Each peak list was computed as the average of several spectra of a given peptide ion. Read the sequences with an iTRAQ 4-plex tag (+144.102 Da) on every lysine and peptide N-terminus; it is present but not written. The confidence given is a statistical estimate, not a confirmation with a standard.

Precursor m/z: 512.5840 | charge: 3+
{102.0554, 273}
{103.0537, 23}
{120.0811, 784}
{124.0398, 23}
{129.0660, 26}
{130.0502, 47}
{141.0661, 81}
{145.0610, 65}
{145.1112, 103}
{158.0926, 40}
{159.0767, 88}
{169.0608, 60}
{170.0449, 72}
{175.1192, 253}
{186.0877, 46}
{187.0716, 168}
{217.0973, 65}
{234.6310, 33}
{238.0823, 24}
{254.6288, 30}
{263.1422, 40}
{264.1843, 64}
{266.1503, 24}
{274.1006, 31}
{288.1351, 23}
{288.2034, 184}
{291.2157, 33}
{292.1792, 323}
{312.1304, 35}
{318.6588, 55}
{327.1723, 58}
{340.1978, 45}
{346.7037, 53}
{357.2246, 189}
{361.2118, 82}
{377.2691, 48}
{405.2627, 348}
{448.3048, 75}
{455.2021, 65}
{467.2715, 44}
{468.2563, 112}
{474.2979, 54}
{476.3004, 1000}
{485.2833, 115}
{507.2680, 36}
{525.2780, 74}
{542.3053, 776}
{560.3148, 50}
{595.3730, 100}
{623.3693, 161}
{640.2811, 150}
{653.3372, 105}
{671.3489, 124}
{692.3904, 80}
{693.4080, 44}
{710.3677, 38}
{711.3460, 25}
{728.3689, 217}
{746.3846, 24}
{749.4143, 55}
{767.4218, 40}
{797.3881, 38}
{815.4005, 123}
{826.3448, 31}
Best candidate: FIAFSGEGQS[+79.9663]LR
Conf.: high
Mods: phosphorylation on S10; Intensity explained: 81%; Backbone bonds with an ion: 10 of 11; From protein: Ubiquitin recognition factor in ER-associated degradation protein 1 (Ufd1, P70362); Protein's organism: Mus musculus
Peak assignments: y1 at 175.1192, y2 at 288.2034, y3 at 455.2021, y5 at 640.2811, y7 at 826.3448, b1 at 292.1792, b2 at 405.2627, b3 at 476.3004, b4 at 623.3693, b6 at 767.4218, y1-NH3 at 158.0926, y3-H3PO4 at 357.2246, y4-H3PO4 at 485.2833, y5-H3PO4 at 542.3053, y5-NH3 2+ at 312.1304, y6-H3PO4 at 671.3489, y7-H3PO4 at 728.3689, y8-H3PO4 at 815.4005, b5-H2O at 692.3904, b6-H2O at 749.4143, a1 at 264.1843, a2 at 377.2691, a3 at 448.3048, a4 at 595.3730, internal SG at 145.0610, internal GE-CO at 159.0767, internal GE-H2O at 169.0608, internal GQ at 186.0877, internal GE at 187.0716, internal SGE at 274.1006, immonium E at 102.0554, immonium F at 120.0811, whole tag at 145.1112

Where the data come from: Sample from Mus musculus. Fragmented by HCD.